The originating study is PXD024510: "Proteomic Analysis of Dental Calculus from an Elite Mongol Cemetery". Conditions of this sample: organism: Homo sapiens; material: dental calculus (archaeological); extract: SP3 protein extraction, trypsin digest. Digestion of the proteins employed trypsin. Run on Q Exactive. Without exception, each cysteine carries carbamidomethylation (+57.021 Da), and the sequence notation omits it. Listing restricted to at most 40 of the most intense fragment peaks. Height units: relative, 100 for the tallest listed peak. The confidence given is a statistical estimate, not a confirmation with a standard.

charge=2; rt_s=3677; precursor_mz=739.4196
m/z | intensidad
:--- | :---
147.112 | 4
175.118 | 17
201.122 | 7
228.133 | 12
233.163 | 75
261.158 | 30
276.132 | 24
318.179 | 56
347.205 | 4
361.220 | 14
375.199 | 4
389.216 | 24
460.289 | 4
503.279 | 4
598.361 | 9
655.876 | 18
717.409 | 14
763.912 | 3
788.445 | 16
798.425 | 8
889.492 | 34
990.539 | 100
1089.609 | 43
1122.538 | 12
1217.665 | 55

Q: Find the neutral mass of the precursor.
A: 1476.825 Da, calculated as (m/z − 1.00728) × 2.

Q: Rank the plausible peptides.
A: LFGAVTTATLADAVK
Confidence: almost certain
Other possibilities: -

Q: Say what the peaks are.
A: y1 at 147.112, internal VT at 201.122, internal GAV at 228.133, a2 at 233.163, b2 at 261.158, internal FGA at 276.132, b3 at 318.179, a4 at 361.220, internal FGAV at 375.199, b4 at 389.216, y5 at 503.279, y7 at 717.409, y8 at 788.445, y9 at 889.492, y10 at 990.539, y11 at 1089.609, y13 at 1217.665